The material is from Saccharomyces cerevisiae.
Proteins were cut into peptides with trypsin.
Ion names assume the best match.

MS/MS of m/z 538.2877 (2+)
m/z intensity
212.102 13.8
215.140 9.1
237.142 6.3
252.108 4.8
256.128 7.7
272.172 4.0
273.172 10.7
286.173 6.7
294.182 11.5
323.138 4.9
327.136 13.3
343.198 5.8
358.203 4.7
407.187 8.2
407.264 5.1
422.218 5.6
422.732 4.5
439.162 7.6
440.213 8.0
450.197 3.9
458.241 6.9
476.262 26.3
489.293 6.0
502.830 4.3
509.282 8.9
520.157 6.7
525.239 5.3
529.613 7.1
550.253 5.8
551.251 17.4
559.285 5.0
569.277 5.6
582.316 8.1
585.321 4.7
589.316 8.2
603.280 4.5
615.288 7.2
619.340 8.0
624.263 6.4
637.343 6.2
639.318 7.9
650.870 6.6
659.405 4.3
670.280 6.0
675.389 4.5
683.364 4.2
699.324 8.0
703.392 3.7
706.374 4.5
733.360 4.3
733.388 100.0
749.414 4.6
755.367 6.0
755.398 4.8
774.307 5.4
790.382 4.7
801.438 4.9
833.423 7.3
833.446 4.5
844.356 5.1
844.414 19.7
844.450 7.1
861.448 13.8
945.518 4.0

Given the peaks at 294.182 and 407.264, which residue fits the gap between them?
A residue mass of 113.084, that of leucine or isoleucine (L/I), matches the observed gap of 113.082.

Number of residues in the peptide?
Peptide length = 9 residues.

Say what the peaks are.
ion	m/z
y6	733.388
y7-NH3	844.414
y7	861.448
y2	294.182
b2	215.140
internal PNDL	440.213
b3	343.198
y7-H2O²⁺	422.218
y3	407.264

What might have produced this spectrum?
TIQPNDLFK (90%)

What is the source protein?
Oligomycin resistance ATP-dependent permease YOR1 (YOR1, P53049), residues 135 to 143.

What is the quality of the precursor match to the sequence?
The calculated value is m/z 538.2928, and the resulting error is -9.4 ppm.

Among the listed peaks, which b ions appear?
b2 and b3.

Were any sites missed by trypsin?
None present.